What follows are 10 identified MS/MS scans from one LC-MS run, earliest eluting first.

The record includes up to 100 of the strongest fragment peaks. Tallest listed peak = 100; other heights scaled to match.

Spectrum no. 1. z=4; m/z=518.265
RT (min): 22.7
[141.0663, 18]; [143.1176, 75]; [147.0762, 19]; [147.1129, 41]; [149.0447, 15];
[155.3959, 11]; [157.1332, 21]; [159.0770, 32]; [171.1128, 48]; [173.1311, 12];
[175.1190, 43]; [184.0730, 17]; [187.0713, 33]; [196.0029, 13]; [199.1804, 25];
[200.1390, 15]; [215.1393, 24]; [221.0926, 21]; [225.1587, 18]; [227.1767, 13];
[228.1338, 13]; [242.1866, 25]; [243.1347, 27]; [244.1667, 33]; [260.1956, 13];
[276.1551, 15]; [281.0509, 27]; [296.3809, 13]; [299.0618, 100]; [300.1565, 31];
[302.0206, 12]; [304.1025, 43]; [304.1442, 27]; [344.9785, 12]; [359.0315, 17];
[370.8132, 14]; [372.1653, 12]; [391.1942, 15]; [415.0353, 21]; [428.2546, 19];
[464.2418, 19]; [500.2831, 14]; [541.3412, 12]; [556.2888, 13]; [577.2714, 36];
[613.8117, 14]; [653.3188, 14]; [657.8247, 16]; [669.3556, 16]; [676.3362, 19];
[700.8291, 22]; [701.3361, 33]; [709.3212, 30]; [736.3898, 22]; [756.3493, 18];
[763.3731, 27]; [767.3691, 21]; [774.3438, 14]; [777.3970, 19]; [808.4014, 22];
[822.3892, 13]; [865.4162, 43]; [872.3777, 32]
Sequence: LKGELESSDQVREHTWR (confidence 90%)
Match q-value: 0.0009 | Source protein: Ribosome binding protein 1 (RRBP1, F1MDC1)
Annotated peaks: 175.12: y1, 300.16: y4++, 556.29: y8++, 613.81: y9++, 700.83: y11++, 242.19: b2, 428.25: b4, 541.34: b5, 756.35: y12-H2O++, 225.16: b2-NH3, 701.34: y11++ isotope

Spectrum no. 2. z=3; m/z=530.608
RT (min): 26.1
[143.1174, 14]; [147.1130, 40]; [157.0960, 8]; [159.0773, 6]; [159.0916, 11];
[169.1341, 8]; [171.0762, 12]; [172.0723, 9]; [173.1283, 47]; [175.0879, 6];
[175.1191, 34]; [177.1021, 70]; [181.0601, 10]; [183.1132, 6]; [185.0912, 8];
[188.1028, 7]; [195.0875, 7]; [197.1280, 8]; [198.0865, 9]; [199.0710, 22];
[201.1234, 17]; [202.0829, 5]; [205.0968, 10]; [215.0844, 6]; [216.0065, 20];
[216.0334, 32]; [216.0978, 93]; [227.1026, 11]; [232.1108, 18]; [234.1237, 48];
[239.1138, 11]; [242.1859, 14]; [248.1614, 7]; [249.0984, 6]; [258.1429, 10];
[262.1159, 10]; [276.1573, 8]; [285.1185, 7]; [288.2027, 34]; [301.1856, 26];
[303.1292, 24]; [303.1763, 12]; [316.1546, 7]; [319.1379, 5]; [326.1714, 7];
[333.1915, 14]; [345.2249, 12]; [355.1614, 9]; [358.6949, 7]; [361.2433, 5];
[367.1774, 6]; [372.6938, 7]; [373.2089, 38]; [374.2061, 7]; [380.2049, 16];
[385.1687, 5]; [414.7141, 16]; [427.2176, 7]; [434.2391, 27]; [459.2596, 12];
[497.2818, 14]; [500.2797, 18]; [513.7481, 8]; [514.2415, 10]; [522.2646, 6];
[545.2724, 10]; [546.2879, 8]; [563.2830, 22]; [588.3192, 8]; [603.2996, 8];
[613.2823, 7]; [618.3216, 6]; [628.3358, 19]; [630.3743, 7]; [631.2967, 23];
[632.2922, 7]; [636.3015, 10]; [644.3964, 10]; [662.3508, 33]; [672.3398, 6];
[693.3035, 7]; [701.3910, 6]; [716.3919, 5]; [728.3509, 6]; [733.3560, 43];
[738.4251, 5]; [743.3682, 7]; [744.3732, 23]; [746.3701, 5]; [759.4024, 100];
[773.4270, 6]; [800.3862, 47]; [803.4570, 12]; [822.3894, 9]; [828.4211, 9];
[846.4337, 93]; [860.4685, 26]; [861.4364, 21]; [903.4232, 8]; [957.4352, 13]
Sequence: LHHNEIIPSEAMAK (confidence 90%)
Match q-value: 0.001 | Source protein: Out at first protein homolog (OAF, E1BLL9)
Annotated peaks: 147.11: y1, 636.30: y6, 733.36: y7, 367.18: y7++, 846.43: y8, 631.30: b5, 316.15: b5++, 744.37: b6, 372.69: b6++, 201.12: y2-NH3, 828.42: y8-H2O, 414.71: y8-H2O++, 613.28: b5-H2O, 603.30: a5

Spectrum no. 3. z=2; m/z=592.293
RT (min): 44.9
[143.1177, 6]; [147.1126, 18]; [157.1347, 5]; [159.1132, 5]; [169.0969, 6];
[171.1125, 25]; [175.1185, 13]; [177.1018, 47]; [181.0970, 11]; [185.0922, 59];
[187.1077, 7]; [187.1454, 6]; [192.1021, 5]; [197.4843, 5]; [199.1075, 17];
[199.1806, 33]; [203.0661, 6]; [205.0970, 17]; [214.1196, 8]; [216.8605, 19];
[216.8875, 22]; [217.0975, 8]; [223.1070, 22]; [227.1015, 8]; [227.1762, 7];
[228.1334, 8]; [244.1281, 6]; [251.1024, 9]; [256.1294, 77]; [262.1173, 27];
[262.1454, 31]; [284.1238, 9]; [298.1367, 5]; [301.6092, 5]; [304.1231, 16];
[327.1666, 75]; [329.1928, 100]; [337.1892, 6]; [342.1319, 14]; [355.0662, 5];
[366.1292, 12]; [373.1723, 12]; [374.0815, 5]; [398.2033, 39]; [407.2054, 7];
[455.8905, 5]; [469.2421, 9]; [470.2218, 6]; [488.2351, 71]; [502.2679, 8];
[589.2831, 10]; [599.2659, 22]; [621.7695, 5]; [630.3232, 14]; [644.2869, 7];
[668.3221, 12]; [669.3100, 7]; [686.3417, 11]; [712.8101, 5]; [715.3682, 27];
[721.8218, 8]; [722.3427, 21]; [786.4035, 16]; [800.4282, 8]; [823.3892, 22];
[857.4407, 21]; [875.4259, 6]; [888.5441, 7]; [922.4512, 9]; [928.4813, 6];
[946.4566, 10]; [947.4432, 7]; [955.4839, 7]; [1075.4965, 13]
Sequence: FNVTTVDMTR (confidence 90%)
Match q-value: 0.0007 | Source protein: Chloride intracellular channel protein 2 (CLIC2, A2VE46)
Annotated peaks: 175.12: y1, 407.21: y3, 722.34: y6, 823.39: y7, 922.45: y8, 262.12: b2

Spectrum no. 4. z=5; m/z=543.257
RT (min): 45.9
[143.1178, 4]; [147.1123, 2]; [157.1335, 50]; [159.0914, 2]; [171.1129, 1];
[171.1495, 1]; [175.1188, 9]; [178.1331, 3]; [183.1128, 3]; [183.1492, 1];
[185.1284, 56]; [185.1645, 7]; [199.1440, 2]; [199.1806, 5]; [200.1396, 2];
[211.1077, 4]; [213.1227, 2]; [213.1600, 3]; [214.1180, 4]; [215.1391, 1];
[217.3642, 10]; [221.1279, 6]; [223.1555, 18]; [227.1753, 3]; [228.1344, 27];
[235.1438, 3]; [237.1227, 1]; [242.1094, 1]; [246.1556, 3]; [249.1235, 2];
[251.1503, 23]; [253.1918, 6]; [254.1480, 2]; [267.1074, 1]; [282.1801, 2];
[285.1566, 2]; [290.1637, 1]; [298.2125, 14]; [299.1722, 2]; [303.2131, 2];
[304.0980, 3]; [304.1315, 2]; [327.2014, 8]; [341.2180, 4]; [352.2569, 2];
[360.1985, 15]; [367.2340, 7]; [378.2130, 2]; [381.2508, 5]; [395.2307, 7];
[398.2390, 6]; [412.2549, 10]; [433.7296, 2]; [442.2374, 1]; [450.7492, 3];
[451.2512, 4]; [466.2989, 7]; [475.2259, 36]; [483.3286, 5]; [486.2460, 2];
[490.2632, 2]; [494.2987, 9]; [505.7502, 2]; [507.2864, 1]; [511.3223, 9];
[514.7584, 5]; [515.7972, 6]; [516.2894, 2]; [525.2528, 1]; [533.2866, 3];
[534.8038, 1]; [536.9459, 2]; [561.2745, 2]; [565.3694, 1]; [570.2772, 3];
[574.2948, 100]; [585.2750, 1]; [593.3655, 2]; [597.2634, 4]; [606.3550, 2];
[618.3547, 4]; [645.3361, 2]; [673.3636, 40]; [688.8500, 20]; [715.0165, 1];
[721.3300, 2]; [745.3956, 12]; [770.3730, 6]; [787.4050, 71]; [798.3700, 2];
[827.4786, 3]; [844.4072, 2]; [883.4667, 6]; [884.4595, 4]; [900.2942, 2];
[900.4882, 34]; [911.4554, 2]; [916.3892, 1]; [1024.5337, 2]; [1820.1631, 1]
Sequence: LVQFHFHWGSSDDQGSEHTVDRK (confidence 90%)
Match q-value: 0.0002 | Source protein: Carbonic anhydrase 2 (CA2, P00921)
Annotated peaks: 147.11: y1, 303.21: y2, 618.35: y5, 378.21: y6++, 884.46: y7, 486.25: y8++, 514.76: y9++, 213.16: b2, 341.22: b3, 721.33: b12++, 433.73: y7-H2O++, 505.75: y9-H2O++, 570.28: y10-NH3++, 185.16: a2, 159.09: Imm-W
Apparently also in the isolation window: ALLNVVDNAR/2 at m/z 542.81, with 175.12: y1, 185.13: b2, 246.16: y2, 298.21: b3, 360.20: y3, 412.25: b4, 475.23: y4, 511.32: b5, 574.29: y5, 673.36: y6, 787.41: y7, 900.49: y8

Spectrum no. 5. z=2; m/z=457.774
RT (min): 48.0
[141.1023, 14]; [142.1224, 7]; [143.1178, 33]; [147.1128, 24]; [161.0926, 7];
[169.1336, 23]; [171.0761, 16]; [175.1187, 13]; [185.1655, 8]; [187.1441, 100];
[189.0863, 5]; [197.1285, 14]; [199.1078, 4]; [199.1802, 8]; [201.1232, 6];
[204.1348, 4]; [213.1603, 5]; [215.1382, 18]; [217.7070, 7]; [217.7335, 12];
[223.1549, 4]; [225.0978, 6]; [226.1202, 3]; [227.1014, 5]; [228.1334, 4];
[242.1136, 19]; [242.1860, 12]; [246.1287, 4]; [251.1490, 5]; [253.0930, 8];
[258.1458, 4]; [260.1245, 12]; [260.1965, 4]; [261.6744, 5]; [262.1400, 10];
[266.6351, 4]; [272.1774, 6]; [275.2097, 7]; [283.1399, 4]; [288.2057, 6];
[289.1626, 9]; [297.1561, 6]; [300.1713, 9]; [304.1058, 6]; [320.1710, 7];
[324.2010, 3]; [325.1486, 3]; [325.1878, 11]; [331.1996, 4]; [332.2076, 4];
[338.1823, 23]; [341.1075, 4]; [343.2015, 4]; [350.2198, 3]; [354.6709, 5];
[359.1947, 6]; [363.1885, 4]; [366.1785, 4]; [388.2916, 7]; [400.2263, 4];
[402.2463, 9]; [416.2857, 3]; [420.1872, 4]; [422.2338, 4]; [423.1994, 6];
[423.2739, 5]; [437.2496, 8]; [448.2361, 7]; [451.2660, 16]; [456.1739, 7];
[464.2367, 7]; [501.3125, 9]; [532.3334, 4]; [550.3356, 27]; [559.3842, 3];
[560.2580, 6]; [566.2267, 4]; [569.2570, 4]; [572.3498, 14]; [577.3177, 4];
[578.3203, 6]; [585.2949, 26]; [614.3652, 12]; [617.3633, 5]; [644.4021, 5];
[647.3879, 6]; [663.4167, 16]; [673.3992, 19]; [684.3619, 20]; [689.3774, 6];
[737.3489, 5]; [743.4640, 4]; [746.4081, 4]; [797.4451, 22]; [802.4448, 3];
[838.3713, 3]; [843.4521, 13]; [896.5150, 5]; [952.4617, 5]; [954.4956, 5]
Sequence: GALTAVLGGR (confidence 85%)
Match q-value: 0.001 | Source protein: Nudix hydrolase 18 (NUDT18, F1N0N5)
Annotated peaks: 175.12: y1, 289.16: y3, 402.25: y4, 501.31: y5, 572.35: y6, 673.40: y7, 343.20: b4, 325.19: b4-H2O
Apparently also in the isolation window: ISHLVLPVQPENDLKK/4 at m/z 458.27, with 147.11: y1, 201.12: b2, 275.21: y2, 338.18: b3, 388.29: y3, 451.27: b4, 550.34: b5, 617.36: y5, 663.42: b6, 746.41: y6, 843.45: y7

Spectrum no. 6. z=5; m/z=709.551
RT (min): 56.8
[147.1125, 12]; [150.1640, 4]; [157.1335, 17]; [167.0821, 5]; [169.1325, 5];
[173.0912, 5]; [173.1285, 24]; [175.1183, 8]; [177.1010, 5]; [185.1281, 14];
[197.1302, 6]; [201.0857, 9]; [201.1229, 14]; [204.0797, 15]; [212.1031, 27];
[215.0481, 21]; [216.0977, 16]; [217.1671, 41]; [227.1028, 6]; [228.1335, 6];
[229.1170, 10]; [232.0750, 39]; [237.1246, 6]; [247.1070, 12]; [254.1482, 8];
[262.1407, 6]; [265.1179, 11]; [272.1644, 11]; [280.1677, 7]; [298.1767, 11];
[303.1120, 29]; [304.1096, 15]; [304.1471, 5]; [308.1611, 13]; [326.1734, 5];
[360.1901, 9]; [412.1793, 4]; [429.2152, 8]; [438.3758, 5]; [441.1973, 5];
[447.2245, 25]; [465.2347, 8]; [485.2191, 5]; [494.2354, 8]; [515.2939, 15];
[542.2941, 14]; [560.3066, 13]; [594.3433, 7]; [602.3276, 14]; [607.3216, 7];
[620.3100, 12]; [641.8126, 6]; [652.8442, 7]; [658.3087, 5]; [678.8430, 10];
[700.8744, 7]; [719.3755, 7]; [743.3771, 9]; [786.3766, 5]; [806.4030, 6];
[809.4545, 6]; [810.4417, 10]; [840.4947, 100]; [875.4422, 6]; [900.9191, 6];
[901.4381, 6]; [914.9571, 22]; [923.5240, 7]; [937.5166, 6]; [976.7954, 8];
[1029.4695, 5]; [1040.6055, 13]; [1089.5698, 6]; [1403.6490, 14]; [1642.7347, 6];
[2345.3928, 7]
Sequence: AC(+57.02)ALSIAESC(+57.02)RPGDKVPSIKPNAGEESVMNLDK (confidence 90%)
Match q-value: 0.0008 | Source protein: Succinate dehydrogenase [ubiquinone] flavoprotein subunit, mitochondrial (SDHA, P31039)
Annotated peaks: 147.11: y1, 262.14: y2, 620.31: y5, 719.38: y6, 360.19: y6++, 806.40: y7, 1403.65: y13, 914.96: y17++, 743.38: y21+++, 232.08: b2, 303.11: b3, 485.22: b5-H2O, 204.08: a2, 280.17: internal-PSI-H2O, 298.18: internal-PSI

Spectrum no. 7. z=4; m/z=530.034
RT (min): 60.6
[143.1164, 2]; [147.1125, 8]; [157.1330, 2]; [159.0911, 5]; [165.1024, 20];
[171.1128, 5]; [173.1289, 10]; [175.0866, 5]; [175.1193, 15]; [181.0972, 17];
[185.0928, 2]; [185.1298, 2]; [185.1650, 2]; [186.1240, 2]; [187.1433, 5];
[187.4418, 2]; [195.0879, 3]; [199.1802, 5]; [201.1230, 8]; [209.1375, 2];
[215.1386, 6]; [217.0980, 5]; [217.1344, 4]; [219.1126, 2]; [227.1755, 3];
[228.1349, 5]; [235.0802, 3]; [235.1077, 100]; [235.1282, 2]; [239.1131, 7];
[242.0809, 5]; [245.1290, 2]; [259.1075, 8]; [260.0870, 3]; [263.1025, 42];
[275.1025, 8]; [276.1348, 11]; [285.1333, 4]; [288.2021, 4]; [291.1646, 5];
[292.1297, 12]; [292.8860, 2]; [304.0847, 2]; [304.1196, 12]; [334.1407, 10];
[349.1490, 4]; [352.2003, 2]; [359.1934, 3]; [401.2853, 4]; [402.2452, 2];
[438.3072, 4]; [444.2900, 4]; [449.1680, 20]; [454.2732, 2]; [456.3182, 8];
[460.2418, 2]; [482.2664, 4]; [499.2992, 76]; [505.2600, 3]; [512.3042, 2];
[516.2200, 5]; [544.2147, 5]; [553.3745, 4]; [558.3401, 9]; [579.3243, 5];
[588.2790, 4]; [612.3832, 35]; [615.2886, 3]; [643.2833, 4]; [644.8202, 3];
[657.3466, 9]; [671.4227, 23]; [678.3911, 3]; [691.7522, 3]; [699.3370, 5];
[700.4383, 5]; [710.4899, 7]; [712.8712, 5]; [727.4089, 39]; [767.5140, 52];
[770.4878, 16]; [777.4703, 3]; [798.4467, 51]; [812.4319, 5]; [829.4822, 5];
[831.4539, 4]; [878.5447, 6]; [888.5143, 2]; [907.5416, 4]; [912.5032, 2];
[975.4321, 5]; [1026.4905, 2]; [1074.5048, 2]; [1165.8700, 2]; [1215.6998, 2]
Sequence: KLITPFELTVEDRDTPDK (confidence 90%)
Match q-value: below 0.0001 | Source protein: FRAS1-related extracellular matrix protein 2 (FREM2, F1MFH3)
Annotated peaks: 147.11: y1, 359.19: y3, 460.24: y4, 975.43: y8, 1074.50: y9, 588.28: y10++, 644.82: y11++, 456.32: b4, 553.37: b5, 700.44: b6, 829.48: b7, 438.31: b4-H2O
Apparently also in the isolation window: DFADIPNLR/2 at m/z 530.77, with 175.12: y1, 263.10: b2, 288.20: y2, 334.14: b3, 402.25: y3, 449.17: b4, 499.30: y4, 612.38: y5, 727.41: y6, 798.45: y7

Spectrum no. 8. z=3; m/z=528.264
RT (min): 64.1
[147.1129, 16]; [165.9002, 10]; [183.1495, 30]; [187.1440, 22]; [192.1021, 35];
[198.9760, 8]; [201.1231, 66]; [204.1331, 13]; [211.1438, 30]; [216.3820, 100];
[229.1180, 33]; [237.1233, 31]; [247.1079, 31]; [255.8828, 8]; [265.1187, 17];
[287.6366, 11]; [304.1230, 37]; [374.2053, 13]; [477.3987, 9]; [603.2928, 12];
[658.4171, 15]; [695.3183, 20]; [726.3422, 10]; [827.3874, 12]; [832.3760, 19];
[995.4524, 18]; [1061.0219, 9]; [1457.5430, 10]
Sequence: YTLPLYHAMMAGSK (confidence 90%)
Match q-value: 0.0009
Annotated peaks: 147.11: y1, 695.32: y7, 832.38: y8, 995.45: y9, 603.29: y11++, 265.12: b2, 247.11: b2-H2O, 237.12: a2, 374.21: internal-PLY

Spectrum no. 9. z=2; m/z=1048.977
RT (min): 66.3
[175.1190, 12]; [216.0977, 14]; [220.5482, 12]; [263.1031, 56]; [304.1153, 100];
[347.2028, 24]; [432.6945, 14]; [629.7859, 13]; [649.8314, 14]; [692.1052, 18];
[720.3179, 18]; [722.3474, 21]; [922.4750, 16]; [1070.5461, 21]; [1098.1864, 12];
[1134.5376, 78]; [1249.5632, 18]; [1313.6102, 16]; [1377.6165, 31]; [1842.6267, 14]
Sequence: DFLSQEGADPDSIEM(+15.99)VATR (confidence 90%)
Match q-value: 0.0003 | Source protein: Laminin subunit beta-2 (LAMB2, E1BDK6)
Annotated peaks: 175.12: y1, 347.20: y3, 722.35: y6, 922.48: y8, 1134.54: y10, 1249.56: y11, 1377.62: y13, 263.10: b2, 720.32: b6, 1070.55: y10-CH4SO, 216.10: internal-SQ

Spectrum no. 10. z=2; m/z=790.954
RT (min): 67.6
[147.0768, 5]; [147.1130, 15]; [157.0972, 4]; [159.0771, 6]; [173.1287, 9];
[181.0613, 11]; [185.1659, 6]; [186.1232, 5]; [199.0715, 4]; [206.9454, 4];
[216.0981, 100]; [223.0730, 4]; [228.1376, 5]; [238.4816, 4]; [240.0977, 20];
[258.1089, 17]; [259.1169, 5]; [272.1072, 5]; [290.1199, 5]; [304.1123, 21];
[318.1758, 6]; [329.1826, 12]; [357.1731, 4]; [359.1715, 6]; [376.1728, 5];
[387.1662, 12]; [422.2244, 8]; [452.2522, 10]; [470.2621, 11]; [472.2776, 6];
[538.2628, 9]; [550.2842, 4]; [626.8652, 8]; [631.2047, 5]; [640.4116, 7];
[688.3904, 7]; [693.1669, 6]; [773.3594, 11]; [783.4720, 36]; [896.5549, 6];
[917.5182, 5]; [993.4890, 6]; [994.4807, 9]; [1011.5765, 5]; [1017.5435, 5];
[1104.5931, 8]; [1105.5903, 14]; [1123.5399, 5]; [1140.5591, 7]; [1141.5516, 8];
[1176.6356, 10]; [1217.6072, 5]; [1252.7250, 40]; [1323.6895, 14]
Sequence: SQIPGTTLPGVLVGNK (confidence 90%)
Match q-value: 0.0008
Annotated peaks: 147.11: y1, 318.18: y3, 783.47: y8, 896.55: y9, 1252.73: y13, 626.87: y13++, 216.10: b2, 329.18: b3, 199.07: b2-NH3, 470.26: internal-PGTTL
Apparently also in the isolation window: KGDVVHC(+57.02)WYTGTLQDGTVFDTNIQTSSK/4 at m/z 790.13, with 186.12: b2, 422.22: y4, 550.28: y5, 993.49: y9, 1140.56: y10

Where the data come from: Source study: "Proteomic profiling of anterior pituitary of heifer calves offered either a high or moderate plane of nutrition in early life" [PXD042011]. The biological material was derived from Bos taurus. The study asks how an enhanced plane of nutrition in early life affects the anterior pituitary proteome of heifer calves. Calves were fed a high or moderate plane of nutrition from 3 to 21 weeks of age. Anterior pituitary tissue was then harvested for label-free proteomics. Frozen pituitary tissue was bead-homogenised and the protein extracted, then digested with the PreOmics iST kit. Label-free LC-MS/MS used an M-Class UPLC coupled to a Q Exactive HF-X in random order. Proteins were quantified with MaxQuant. Recorded for this sample: material: anterior pituitary; time: 21 weeks of age. Digestion of the proteins employed trypsin. Acquired with HCD fragmentation.